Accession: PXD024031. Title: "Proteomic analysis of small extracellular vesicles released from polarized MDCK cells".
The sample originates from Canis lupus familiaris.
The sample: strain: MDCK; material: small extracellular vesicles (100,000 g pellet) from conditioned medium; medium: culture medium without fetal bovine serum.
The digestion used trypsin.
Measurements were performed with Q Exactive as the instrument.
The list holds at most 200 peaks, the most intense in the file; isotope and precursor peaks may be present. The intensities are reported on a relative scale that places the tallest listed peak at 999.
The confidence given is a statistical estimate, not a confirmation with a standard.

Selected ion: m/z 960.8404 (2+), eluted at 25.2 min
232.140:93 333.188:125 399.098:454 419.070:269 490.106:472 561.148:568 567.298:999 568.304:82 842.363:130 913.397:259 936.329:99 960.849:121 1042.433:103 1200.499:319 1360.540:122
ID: C(pyrocam)DC(cam)AAC(cam)GTEAC(cam)DPHTGR
Estimated confidence: 0.75
Close rivals: something unlisted 0.25
Matched peaks: 232.140 y2 | 333.188 y3 | 567.298 y5 | 842.363 y7 | 913.397 y8 | 1042.433 y9 | 1200.499 y11 | 1360.540 y12 | 419.070 b3 | 490.106 b4 | 561.148 b5 | 568.304 y5+i